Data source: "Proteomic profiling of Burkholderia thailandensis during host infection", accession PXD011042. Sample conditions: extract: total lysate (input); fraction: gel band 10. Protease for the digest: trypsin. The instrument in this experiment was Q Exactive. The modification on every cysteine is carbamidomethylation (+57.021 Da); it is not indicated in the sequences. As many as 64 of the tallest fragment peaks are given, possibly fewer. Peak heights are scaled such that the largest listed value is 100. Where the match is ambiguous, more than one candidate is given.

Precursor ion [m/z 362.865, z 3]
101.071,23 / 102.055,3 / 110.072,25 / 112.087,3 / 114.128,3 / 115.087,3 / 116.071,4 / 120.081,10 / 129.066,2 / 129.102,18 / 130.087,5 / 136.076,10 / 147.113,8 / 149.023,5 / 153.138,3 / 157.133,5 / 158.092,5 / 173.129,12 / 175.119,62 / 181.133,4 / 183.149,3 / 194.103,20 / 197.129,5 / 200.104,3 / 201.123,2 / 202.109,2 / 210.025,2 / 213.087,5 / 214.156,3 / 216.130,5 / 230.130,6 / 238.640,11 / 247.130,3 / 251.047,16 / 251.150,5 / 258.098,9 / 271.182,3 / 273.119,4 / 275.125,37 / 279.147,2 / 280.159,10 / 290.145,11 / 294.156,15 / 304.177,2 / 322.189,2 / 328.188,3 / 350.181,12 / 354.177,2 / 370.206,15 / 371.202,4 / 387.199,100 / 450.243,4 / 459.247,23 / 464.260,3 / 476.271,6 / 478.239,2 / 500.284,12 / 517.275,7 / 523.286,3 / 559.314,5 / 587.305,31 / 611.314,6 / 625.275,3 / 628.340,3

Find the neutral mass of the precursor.
It comes to 1085.573 Da, via (m/z − 1.00728) × 3.

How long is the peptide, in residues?
Residues: 9.

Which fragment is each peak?
Q immonium = 101.071, H immonium = 110.072, R-NH3 immonium = 112.087, y1-NH3 = 158.092, y1 = 175.119, y3^2 = 194.103, internal AQ = 200.104, internal PD = 213.087, b4^2 = 230.130, a2 = 247.130, internal HL = 251.150, y2-NH3 = 273.119, b2 = 275.125, y2 = 290.145, b5^2 = 294.156, internal HLA = 322.189, y3 = 387.199, internal HLAQ = 450.243, b4 = 459.247, y4 = 500.284, a5 = 559.314, b5 = 587.305, y5-NH3 = 611.314, y5 = 628.340

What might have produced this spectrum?
HHLAQIPDR (99%)